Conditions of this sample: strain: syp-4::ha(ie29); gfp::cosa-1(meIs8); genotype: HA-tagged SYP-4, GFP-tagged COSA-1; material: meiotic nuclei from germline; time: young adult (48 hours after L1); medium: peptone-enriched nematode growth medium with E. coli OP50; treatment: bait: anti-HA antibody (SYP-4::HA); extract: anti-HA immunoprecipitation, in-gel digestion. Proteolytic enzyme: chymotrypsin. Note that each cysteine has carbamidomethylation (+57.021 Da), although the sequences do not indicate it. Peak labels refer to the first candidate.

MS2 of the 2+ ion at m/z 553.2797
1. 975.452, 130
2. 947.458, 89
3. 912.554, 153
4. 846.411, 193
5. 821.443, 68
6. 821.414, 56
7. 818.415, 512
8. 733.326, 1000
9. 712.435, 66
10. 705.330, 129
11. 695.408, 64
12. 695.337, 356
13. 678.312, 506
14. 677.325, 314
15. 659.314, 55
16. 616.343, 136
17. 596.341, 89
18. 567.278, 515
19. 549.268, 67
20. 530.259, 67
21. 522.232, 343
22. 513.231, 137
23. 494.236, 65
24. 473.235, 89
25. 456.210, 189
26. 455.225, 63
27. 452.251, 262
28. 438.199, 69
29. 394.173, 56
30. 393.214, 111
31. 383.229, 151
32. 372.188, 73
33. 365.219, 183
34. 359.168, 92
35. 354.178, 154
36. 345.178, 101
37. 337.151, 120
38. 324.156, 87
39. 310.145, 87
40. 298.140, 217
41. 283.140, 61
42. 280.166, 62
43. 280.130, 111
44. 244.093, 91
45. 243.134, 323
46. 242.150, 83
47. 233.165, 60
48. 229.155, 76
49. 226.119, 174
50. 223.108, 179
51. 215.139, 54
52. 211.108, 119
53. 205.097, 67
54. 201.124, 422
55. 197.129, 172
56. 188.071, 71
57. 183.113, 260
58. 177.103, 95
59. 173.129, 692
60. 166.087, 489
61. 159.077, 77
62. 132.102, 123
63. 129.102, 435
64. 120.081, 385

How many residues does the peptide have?
It has 10 residues.

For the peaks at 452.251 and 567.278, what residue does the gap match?
The spacing comes out at 115.027. That corresponds to aspartate (D), residue mass 115.027.

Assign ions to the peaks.
y(1) +F = 166.087, y(2) +G = 223.108, y(3) +T = 324.156, y(4) +K = 452.251, y(5) +D = 567.278, y(6) +Q = 695.337, b(2) +[Gln->pyro-Glu]-QV = 211.108, b(3) +S = 298.140, y(2)-H2O = 205.097, y(5)-H2O = 549.268, y(6)-H2O = 677.325, y(6)-NH3 = 678.312, b(3)-H2O = 280.130, b(4)-H2O = 393.214, a(2) = 183.113, DKT internal = 345.178, QDK internal = 372.188, QDKT internal = 473.235, immonium F = 120.081

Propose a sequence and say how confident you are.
{"[Gln->pyro-Glu]-QVSLQDKTGF": "firm, 99%"}

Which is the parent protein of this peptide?
Chymotrypsinogen A (P00766, Bos taurus), residues 30 to 39.

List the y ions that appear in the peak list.
y1, y2, y3, y4, y5 and y6.